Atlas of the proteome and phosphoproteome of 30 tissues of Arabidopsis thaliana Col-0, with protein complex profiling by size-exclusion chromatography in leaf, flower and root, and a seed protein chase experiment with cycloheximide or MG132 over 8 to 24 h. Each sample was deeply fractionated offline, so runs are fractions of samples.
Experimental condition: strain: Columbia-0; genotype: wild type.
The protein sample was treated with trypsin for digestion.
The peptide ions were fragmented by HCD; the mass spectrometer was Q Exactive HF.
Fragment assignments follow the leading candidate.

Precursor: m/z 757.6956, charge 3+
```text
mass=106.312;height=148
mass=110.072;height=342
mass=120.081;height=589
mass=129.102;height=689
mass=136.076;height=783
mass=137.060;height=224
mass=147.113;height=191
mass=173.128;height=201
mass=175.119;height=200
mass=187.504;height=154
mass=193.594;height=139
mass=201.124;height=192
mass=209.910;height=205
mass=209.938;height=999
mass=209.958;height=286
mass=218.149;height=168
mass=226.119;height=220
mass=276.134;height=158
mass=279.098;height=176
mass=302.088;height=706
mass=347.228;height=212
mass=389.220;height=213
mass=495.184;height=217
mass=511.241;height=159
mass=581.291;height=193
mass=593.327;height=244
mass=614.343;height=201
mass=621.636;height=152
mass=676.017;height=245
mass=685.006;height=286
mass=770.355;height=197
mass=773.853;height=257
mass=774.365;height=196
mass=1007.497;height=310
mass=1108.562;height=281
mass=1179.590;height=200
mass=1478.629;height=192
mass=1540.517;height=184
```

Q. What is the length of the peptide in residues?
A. Residues: 20.

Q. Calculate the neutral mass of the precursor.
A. The calculation (m/z − 1.00728) × 3 returns 2270.065 Da.

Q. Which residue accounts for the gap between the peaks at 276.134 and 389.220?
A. Here the gap is 113.086, a match for leucine or isoleucine (L/I) with its residue mass of 113.084.

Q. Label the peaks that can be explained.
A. 120.081 -> immonium F, 129.102 -> y1-H2O, 136.076 -> immonium Y, 147.113 -> y1, 201.124 -> y2-NH3, 218.149 -> y2, 276.134 -> b2, 389.220 -> b3, 511.241 -> b8++, 581.291 -> y11-H2O++, 593.327 -> y5, 614.343 -> b5, 1007.497 -> y9, 1108.562 -> y10, 1179.590 -> y11

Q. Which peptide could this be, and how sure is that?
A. KM[+15.9949]LPQYDEAATDEGIFLDAK [fairly confident]

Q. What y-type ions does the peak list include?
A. y1, y2, y5, y9, y10 and y11.

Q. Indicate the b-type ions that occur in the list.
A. b2, b3, b5 and b8.

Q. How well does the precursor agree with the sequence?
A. That is an error of -5.6 ppm, since the calculated m/z is 757.6998.